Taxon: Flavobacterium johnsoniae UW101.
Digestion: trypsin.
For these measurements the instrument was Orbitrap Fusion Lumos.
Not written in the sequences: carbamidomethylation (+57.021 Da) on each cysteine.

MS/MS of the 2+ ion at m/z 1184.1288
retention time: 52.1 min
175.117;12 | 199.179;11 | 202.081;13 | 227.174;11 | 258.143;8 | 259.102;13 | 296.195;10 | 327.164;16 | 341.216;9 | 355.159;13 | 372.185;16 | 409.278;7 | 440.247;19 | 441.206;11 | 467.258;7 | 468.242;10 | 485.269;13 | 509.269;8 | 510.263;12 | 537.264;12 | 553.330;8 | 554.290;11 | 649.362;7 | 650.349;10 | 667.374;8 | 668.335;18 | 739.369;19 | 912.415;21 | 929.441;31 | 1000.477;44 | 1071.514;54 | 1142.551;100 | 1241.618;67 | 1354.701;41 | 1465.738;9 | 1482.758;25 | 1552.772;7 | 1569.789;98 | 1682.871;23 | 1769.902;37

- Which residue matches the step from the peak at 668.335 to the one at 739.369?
  The separation is 71.034, consistent with alanine (A) at residue mass 71.037.

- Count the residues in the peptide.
  Residue count: 23.

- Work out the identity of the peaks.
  {"y1 +R": 175.117, "y4 +STF": 510.263, "y6 +SA": 668.335, "y7 +A": 739.369, "y8 +W(+3.99)": 929.441, "y9 +A": 1000.477, "y10 +A": 1071.514, "y11 +A": 1142.551, "y12 +V": 1241.618, "y13 +L": 1354.701, "y14 +Q": 1482.758, "y15 +S": 1569.789, "y16 +I": 1682.871, "y17 +S": 1769.902, "b2 +IL": 227.174, "b3 +N": 341.216, "b5 +SG": 485.269, "y8-17": 912.415, "y14-17": 1465.738, "y15-17": 1552.772, "b5-18": 467.258, "b5-17": 468.242, "b7-18": 667.374, "a2": 199.179, "int NS": 202.081, "int SGL": 258.143, "int NSG": 259.102, "int LNSG": 372.185}

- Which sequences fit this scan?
  ILNSGLSISQLVAAAW(+3.99)ASASTFR
Confidence in the match: 90%
Could also be: none